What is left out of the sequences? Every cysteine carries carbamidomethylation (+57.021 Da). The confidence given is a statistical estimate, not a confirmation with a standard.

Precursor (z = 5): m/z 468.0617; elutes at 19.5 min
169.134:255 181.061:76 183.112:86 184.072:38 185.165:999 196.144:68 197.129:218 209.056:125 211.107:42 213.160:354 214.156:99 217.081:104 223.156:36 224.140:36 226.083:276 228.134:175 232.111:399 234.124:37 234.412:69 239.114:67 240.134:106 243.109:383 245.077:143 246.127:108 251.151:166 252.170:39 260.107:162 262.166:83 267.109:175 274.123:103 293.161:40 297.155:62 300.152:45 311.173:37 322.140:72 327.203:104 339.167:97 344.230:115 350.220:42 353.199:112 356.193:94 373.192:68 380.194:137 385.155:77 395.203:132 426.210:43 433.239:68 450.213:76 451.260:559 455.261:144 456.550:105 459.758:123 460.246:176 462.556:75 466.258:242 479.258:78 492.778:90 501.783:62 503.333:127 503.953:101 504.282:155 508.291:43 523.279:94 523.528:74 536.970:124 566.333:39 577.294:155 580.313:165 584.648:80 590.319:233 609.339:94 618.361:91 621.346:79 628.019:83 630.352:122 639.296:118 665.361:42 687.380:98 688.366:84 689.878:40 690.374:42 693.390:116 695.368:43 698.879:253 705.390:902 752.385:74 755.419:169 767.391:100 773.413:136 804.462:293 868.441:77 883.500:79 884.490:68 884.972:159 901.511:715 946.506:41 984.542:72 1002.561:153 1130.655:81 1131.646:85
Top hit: VLNQLCVLHEKTPVSDRVTK 0.99
Modifications: only the fixed ones; Molecular formula: C101H174N30O31S; Precursor error: +1.7 ppm; Explained intensity: 69%; Bond coverage: 15 of 19; Taxon: Homo sapiens; Neutral mass: 2335.272 Da
Peak identities: {"185.165": "a2", "705.390": "y6", "901.511": "y8", "451.260": "y8++", "232.111": "internal CV-CO", "243.109": "internal NQ", "213.160": "b2", "804.462": "y7", "169.134": "internal PV-CO", "698.879": "y12++", "466.258": "y12+++", "590.319": "y15+++", "197.129": "internal PV", "267.109": "internal HE", "228.134": "internal LN", "755.419": "y13++", "251.151": "internal LH", "260.107": "internal CV", "884.972": "y15++", "1002.561": "y9", "455.261": "b4", "380.194": "internal LHE", "395.203": "internal HEK", "503.333": "y4", "536.970": "y14+++", "630.352": "y11++", "353.199": "y6++", "246.127": "internal LC-CO", "327.203": "b3", "274.123": "internal LC", "503.953": "y13+++", "687.380": "y6-H2O", "356.193": "internal LNQ", "618.361": "y5", "492.778": "y9-H2O++", "688.366": "y6-NH3", "628.019": "y16+++", "1130.655": "y10", "621.346": "y11-H2O++", "883.500": "y8-H2O", "479.258": "b12+++", "984.542": "y9-H2O", "884.490": "y8-NH3", "373.192": "internal LCV", "239.114": "internal HE-CO", "501.783": "y9++", "508.291": "internal LHEK", "350.220": "internal VLH", "690.374": "y12-NH3++", "689.878": "y12-H2O++", "252.170": "y4++", "223.156": "internal LH-CO"}

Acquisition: The sample originates from Homo sapiens. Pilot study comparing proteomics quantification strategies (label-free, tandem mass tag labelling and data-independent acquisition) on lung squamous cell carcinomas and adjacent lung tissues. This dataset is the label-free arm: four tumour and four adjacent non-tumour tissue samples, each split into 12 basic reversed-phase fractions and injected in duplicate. Sample conditions: material: lung tissue; clinical group: adjacent non-tumor lung; method: label-free LC-MS/MS, Q Exactive, basic reversed-phase fractionation; fraction: bRPLC fraction 09. Fragmentation | HCD.